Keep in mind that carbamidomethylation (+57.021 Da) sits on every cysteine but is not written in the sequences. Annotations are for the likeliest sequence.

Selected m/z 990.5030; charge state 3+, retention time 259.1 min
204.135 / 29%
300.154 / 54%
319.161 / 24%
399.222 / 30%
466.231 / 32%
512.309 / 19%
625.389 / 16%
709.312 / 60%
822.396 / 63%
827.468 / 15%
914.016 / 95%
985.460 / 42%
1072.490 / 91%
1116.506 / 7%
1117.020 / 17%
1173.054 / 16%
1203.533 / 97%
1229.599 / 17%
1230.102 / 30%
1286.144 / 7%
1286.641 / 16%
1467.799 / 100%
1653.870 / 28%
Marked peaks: 204.135 y2, 300.154 b3, 319.161 y3, 399.222 b4, 466.231 y4, 512.309 b5, 625.389 b6, 709.312 y6, 822.396 y7, 985.460 y8, 1072.490 y9, 1116.506 y18++, 1173.054 y19++, 1203.533 y10, 1229.599 y20++, 1230.102 y20++ isotope, 1286.144 y21++, 1286.641 y21++ isotope, 1467.799 b13, 1653.870 b14
Putative IDs: {"GIEVLLLTDRIDEWLMSYLNEFDGK": "high"}
Modifications: none | Calculated monoisotopic mass: 2968.4892 Da | Backbone bonds with an ion: 15 of 24 | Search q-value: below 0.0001 | Protein: Chaperone protein HtpG (htpG, Q88FB9) | Protein's organism: Pseudomonas putida | Neutral mass: 2968.487 Da | Order not shown by the fragments: G1-E3, T8-E13, N20-E21, G24-K25

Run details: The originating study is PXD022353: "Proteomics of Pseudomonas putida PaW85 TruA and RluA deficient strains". The sample comes from Pseudomonas putida KT2440. Sample conditions: strain: PaW85 (KT2440 isogenic); material: whole cells; genotype: rluA deletion; medium: M9 glucose + casamino acids; time: mid-log phase. The proteins underwent trypsin digestion. Instrument | LTQ Orbitrap XL.